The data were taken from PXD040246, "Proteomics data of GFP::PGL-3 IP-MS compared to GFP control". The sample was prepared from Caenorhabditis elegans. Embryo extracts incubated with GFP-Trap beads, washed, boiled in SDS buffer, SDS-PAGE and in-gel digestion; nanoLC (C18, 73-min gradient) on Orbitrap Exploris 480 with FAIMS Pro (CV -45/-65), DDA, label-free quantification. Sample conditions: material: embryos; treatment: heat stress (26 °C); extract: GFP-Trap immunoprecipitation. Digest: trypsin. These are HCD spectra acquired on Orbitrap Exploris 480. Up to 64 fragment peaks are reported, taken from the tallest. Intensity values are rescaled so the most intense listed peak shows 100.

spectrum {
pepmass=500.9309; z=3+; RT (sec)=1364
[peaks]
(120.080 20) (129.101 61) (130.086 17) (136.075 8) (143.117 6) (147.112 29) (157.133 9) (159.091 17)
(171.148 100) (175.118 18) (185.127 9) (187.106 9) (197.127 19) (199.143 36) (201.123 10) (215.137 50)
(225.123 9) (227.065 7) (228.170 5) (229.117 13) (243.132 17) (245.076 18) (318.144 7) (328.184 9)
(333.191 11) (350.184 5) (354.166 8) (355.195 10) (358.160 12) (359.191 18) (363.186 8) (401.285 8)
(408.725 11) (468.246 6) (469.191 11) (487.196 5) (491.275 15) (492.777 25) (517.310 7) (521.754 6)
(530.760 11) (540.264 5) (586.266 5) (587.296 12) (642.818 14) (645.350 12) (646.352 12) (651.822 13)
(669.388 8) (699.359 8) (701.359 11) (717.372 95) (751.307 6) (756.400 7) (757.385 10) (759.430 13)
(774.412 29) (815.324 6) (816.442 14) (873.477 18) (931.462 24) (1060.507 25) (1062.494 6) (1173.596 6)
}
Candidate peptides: {"VVEIEDVPEKSEK": "99%"}
Elemental formula: C65H109N15O25 | Explained intensity: 69%
Peak labels:
a2 171.148
y6 717.372
y1-H2O 129.101
int EI-CO 215.137
b2 199.143
y1 147.112
y9 1060.507
y8 931.462
int VP 197.127
int ED 245.076
y6^2 359.191
y1-NH3 130.086
int EI 243.132
y4 491.275
y7 816.442
y11-H2O^2 642.818
y11^2 651.822
int VE 229.117
int IED 358.160
y10^2 587.296
y12^2 701.359
y7^2 408.725
y9^2 530.760
int PEK 355.195
int VE-CO 201.123
int EI-H2O 225.123
b3 328.184
y6-H2O 699.359
y3 363.186
int ED-H2O 227.065
y10 1173.596
y9-H2O^2 521.754
y6-H2O^2 350.184